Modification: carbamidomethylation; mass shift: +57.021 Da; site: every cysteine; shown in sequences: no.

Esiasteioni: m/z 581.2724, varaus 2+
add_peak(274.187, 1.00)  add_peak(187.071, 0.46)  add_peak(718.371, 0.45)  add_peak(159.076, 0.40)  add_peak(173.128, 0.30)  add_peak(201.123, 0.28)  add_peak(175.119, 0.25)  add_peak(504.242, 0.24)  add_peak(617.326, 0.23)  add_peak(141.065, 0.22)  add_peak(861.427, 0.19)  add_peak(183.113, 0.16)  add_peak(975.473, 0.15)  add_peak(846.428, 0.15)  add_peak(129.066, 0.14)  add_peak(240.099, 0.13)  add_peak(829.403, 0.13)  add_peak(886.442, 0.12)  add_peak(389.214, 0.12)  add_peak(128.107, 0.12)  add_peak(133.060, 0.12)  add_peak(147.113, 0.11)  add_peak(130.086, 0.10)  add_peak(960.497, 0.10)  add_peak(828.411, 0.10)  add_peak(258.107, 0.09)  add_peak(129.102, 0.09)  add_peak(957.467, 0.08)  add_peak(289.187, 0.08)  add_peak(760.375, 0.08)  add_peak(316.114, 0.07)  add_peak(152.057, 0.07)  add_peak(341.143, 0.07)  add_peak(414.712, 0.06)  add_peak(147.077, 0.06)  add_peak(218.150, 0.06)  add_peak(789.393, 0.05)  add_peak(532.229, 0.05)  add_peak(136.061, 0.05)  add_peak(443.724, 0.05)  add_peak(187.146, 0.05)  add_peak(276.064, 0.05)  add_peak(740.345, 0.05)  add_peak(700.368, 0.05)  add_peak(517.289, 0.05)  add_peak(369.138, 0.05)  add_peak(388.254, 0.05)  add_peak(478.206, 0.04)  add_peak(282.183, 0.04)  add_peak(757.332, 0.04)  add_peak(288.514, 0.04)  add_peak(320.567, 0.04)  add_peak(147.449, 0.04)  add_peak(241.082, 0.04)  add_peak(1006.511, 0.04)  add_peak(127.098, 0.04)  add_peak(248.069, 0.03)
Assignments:
175.119 → y1
274.187 → y2
389.214 → y3
504.242 → y4
617.326 → y5
718.371 → y6
846.428 → y7
975.473 → y8
187.071 → b2
316.114 → b3
700.368 → y6-H2O
829.403 → y7-NH3
414.712 → y7-H2O²⁺
957.467 → y8-H2O
159.076 → a2
240.099 → internal EQ-H2O
258.107 → internal EQ
Candidate peptides:
1. GEEQTIDDVR, probability 0.99
Modified residues: none | Monoisotopic mass: 1160.5309 Da | Intensity explained: 54% | Bonds covered: 8 of 9 | From protein: Vitamin B12-dependent ribonucleotide reductase (nrdJ, Q1LLG7) | Position in protein: 29-38 | Residues the ladder does not order: G1-E2

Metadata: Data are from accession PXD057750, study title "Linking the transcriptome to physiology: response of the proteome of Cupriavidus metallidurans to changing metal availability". Taxon: Cupriavidus metallidurans CH34. Conditions of this sample: medium: Tris-buffered mineral salt medium with sodium gluconate. The protease here was trypsin. Run on Orbitrap Exploris 480, fragmented with HCD.